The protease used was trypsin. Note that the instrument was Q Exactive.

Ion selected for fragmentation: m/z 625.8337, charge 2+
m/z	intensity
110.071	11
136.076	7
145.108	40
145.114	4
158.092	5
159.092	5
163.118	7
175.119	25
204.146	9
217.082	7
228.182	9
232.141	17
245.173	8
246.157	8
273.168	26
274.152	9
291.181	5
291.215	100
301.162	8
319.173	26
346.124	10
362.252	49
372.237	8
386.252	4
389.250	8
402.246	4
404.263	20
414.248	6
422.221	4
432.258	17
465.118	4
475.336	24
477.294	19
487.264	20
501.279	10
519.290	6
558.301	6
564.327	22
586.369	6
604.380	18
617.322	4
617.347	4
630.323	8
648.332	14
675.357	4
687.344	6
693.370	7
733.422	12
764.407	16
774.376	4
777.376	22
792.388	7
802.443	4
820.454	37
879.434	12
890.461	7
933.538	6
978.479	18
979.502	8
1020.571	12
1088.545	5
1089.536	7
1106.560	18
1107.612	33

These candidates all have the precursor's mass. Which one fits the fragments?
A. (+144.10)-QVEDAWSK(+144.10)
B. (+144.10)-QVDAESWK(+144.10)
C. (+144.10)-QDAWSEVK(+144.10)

Answer B: (+144.10)-QVDAESWK(+144.10).

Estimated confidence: confident, 99%
What each peak is:
291.215: y1
145.108: cleaved tag
273.168: b1
564.327: y3
487.264: b3
477.294: y2
764.407: y5
879.434: y6
372.237: b2
245.173: a1
693.370: y4
687.344: b5
558.301: b4
159.092: immonium W
617.322: prec-NH3++
675.357: y4-H2O
774.376: b6